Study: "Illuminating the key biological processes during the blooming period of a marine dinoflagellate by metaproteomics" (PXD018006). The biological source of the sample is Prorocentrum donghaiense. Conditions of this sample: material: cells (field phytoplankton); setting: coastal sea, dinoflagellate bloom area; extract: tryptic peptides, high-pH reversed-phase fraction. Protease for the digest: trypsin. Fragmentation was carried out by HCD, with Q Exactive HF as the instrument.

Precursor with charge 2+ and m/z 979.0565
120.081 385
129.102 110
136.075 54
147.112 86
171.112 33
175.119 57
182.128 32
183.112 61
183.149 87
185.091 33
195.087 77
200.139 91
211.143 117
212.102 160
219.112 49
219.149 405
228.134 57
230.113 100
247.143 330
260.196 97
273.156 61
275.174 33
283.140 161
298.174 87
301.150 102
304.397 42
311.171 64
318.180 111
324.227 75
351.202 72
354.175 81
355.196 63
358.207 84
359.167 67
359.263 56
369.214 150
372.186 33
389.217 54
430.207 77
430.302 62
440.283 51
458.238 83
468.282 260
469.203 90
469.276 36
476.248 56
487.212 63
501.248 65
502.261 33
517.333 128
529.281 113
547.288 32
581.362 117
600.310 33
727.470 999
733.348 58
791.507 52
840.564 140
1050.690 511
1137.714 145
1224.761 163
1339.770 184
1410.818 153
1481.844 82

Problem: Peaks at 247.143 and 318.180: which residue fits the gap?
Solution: Spacing 71.037 -> alanine (A), residue mass 71.037.

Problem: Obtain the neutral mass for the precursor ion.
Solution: 1956.098 Da [(m/z − 1.00728) × 2].

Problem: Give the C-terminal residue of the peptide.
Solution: The residue is lysine (K).

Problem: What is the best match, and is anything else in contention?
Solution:
  FVAGTAADSSPIIPLSAVLK, 99%

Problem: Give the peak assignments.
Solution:
- y1, 147.112
- y2, 260.196
- y3, 359.263
- y4, 430.302
- y5, 517.333
- y7, 727.470
- y10, 1050.690
- y11, 1137.714
- y12, 1224.761
- y13, 1339.770
- y14, 1410.818
- y15, 1481.844
- b2, 247.143
- b3, 318.180
- b5, 476.248
- b6, 547.288
- b8, 733.348
- y1-H2O, 129.102
- b5-H2O, 458.238
- b6-H2O, 529.281
- b7-H2O, 600.310
- a2, 219.149
- int. VA, 171.112
- int. PI-CO, 183.149
- int. SP, 185.091
- int. PI, 211.143
- int. AGT-H2O, 212.102
- int. VAG, 228.134
- int. AGT, 230.113
- int. SPI, 298.174
- int. AGTA, 301.150
- int. PII, 324.227
- int. PLSA, 369.214
- int. PLSAV, 468.282
- int. PLSAVL, 581.362
- Imm-F, 120.081

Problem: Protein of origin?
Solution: protein-synthesizing GTPase (PCOR1329_LOCUS14272, A0ABN9QS96, Prorocentrum cordatum), residues 425 to 444 (other genes whose proteins hold it: 2).

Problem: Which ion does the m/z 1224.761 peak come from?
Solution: Assignment for m/z 1224.761: y12, i.e. the last 12 residues (SSPIIPLSAVLK), charge 1+.

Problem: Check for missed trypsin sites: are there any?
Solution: No missed cleavages.

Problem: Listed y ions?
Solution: y1, y2, y3, y4, y5, y7, y10, y11, y12, y13, y14 and y15.